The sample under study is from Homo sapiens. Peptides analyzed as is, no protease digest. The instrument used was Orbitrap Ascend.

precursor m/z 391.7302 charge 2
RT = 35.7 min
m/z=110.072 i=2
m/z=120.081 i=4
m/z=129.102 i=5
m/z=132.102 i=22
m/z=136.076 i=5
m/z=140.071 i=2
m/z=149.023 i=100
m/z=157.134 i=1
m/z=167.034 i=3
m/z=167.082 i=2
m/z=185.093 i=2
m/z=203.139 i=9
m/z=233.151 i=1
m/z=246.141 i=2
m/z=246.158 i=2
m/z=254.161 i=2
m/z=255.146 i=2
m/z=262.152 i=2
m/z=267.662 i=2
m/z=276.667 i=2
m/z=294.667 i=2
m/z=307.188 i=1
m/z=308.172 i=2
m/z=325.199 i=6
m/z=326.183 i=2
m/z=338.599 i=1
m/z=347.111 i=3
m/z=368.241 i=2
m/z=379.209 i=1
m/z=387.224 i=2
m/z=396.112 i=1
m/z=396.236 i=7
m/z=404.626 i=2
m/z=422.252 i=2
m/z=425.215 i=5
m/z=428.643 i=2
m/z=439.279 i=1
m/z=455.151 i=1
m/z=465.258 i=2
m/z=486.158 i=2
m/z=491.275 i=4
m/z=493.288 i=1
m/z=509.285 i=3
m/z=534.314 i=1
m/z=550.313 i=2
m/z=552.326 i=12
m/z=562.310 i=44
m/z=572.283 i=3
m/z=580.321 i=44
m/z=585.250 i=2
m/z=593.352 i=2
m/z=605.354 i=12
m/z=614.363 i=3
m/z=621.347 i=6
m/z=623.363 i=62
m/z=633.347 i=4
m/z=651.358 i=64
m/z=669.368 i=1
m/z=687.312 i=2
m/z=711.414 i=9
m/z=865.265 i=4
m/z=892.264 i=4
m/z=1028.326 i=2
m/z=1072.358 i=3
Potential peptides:
1. APRAPSAL, probability 99%
Modifications: none; Molecular formula: C34H59N11O10; Mass error: +1.5 ppm; Matched intensity: 60%; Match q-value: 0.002; From protein: Cyclic AMP-responsive element-binding protein 3-like protein 2 (CREB3L2, Q70SY1); Organism: Homo sapiens; Order not shown by the fragments: none
Assigned peaks: 132.102 y1 | 167.082 internal-PS-H2O | 185.093 internal-PS | 203.139 y2 | 254.161 internal-PR | 307.188 b3-H2O | 308.172 b3-NH3 | 325.199 b3 | 326.183 b7++ | 368.241 a4 | 379.209 b4-NH3 | 387.224 y4 | 396.236 b4 | 422.252 internal-PRAP | 493.288 b5 | 509.285 internal-PRAPS | 552.326 a6 | 562.310 b6-H2O | 580.321 b6 | 614.363 y6 | 623.363 a7 | 633.347 b7-H2O | 651.358 b7 | 711.414 y7